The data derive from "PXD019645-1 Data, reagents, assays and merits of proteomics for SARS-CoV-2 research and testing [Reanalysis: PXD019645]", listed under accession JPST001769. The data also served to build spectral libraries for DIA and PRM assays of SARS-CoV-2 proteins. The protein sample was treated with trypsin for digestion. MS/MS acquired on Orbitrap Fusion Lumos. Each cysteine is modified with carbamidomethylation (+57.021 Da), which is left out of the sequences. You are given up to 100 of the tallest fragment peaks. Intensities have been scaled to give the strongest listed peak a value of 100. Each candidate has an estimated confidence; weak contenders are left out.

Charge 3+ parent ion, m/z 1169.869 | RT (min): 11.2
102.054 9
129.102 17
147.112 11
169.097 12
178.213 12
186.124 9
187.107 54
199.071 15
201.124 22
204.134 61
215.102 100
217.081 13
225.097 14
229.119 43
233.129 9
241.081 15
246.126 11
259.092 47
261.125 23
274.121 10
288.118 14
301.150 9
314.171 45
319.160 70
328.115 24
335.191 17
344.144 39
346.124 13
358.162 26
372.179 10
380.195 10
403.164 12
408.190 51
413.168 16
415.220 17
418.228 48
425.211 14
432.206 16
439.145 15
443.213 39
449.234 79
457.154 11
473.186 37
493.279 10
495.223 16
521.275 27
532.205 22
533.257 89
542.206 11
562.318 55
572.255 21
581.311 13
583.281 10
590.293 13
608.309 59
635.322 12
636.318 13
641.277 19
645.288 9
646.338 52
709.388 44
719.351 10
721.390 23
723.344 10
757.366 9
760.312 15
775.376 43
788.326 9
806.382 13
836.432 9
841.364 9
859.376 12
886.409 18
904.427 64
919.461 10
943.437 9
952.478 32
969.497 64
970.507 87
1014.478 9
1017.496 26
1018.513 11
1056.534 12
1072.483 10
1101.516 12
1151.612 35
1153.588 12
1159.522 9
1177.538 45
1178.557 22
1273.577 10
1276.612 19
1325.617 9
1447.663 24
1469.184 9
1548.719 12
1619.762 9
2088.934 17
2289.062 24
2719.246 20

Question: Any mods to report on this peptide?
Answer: No modification to report.

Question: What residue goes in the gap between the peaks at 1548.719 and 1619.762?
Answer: For a gap of 71.043, the match is alanine (A), with residue mass 71.037.

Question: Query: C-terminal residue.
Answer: Residue: lysine (K).

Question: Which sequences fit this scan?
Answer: VDVEESEASSSVSISHSASATGNVCIEEIDVDGK
Assignment confidence: 0.99

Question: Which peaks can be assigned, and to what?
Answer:
147.112 y1+
204.134 y2+
319.160 y3+
418.228 y4+
533.257 y5+
646.338 y6+
775.376 y7+
904.427 y8+
1017.496 y9+
1177.538 y10+
1276.612 y11+
1447.663 y13+
1548.719 y14+
1619.762 y15+
2088.934 y20+
1101.516 y21++
2289.062 y22+
215.102 b2+
314.171 b3+
443.213 b4+
572.255 b5+
788.326 b7+
859.376 b8+
129.102 y1-H2O+
186.124 y2-H2O+
301.150 y3-H2O+
757.366 y7-H2O+
886.409 y8-H2O+
1159.522 y10-H2O+
641.277 b6-H2O+
841.364 b8-H2O+
187.107 a2+
415.220 a4+
199.071 int(ES-H2O)
201.124 int(SI)
217.081 int(ES)
225.097 int(SH)
229.119 int(VE)
241.081 int(EE-H2O)
246.126 int(CI-CO)
259.092 int(EE)
274.121 int(CI)
288.118 int(SEA)
328.115 int(EES-H2O)
344.144 int(DVE)
346.124 int(EES)
358.162 int(VEE)
372.179 int(IEE)
403.164 int(CIE)
425.211 int(SISH)
473.186 int(DVEE)
532.205 int(CIEE)
102.054 imm. E

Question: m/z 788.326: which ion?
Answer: The signal at m/z 788.326 corresponds to b7+, namely the first 7 residues (VDVEESE), charge 1+.

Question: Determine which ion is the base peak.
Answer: m/z 215.102: b2+, the first 2 residues (VD), charge 1+.